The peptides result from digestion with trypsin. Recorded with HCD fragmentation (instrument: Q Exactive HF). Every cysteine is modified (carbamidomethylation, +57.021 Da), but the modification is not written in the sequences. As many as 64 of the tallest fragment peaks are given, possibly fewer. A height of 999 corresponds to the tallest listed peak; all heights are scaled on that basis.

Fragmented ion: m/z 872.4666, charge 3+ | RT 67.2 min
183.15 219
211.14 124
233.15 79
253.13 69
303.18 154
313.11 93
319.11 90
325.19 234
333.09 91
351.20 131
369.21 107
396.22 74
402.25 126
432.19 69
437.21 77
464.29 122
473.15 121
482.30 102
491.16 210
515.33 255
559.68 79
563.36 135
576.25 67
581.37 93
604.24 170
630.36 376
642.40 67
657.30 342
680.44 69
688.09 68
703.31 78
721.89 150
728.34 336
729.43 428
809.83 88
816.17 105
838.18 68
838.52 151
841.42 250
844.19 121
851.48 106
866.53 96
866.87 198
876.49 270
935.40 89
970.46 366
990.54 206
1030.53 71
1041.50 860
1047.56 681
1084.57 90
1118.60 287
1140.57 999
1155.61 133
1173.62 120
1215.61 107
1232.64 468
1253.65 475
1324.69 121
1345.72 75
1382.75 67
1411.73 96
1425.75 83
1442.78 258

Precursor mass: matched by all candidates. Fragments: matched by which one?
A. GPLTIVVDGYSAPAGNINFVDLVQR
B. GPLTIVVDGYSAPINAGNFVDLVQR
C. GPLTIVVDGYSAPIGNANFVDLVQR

B
Matched b and y ions per candidate: 15 for A, 18 for B and 16 for C.

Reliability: 99%
Labelled peaks: internal PL-CO = 183.15, internal PL = 211.14, y2 = 303.18, internal PIN = 325.19, b4-H2O = 351.20, b4 = 369.21, internal APIN = 396.22, y3 = 402.25, b5-H2O = 464.29, b5 = 482.30, y4 = 515.33, b6-H2O = 563.36, b6 = 581.37, y5 = 630.36, b7 = 680.44, y13^2 = 721.89, y6 = 729.43, y7 = 876.49, y8 = 990.54, y9-NH3 = 1030.53, y9 = 1047.56, b11-H2O = 1084.57, y10 = 1118.60, b12-H2O = 1155.61, b12 = 1173.62, y11-NH3 = 1215.61, y11 = 1232.64, y12 = 1345.72, y13-NH3 = 1425.75, y13 = 1442.78
Probably co-isolated: GDCSAIVAEIAGYFDR, charge 2, m/z 872.40; its peaks: b3 = 333.09, y3 = 437.21, b5 = 491.16, b6 = 604.24, y5 = 657.30, b7 = 703.31, y6 = 728.34, y7 = 841.42, y8 = 970.46, y9 = 1041.50, y10 = 1140.57, y11 = 1253.65, y12 = 1324.69, y13 = 1411.73